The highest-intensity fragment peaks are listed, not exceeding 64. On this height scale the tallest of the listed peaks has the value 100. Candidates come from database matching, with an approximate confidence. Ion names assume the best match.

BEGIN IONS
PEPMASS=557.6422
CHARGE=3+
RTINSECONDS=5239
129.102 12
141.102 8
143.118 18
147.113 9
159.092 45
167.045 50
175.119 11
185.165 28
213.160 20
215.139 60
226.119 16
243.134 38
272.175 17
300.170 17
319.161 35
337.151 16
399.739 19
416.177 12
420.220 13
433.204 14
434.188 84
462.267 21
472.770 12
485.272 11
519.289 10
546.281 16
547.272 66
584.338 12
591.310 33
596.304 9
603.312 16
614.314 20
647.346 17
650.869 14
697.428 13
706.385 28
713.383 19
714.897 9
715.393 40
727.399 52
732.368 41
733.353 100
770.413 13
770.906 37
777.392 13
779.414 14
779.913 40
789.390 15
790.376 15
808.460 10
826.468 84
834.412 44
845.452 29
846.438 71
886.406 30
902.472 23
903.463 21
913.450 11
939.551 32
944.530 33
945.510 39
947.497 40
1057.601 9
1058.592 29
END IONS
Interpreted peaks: 147.11 = y1; 319.16 = y3; 433.20 = y4; 732.37 = y6; 845.45 = y7; 1057.60 = y9; 714.90 = y12(2+); 779.41 = y13(2+); 243.13 = b2; 614.31 = b5; 727.40 = b6; 826.47 = b7; 939.55 = b8; 129.10 = y1-H2O; 416.18 = y4-NH3; 706.39 = y12-NH3(2+); 770.41 = y13-H2O(2+); 770.91 = y13-NH3(2+); 596.30 = b5-H2O; 808.46 = b7-H2O; 215.14 = a2; 485.27 = int(EGK(+57.02)L); 159.09 = imm. W
ID: IEEGK(+57.02)LVIWINGDK (low, 55%) / IEE(+57.02)GKLVIWINGDK (very low, 20%)
Same sequence; the site is what is uncertain.
Neutral mass: 1669.905 Da

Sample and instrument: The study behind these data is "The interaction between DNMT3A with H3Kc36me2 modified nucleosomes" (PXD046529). Species of origin: Homo sapiens. Sample conditions: material: recombinant DNMT3A1 (1-427) in complex with H3Kc36me2 nucleosomes; treatment: EDC/sulfo-NHS cross-linking; extract: gel bands above DNMT3A1 1-427, tryptic digest. Proteolysis was carried out with trypsin. Tandem mass spectra were obtained on Orbitrap Fusion Lumos.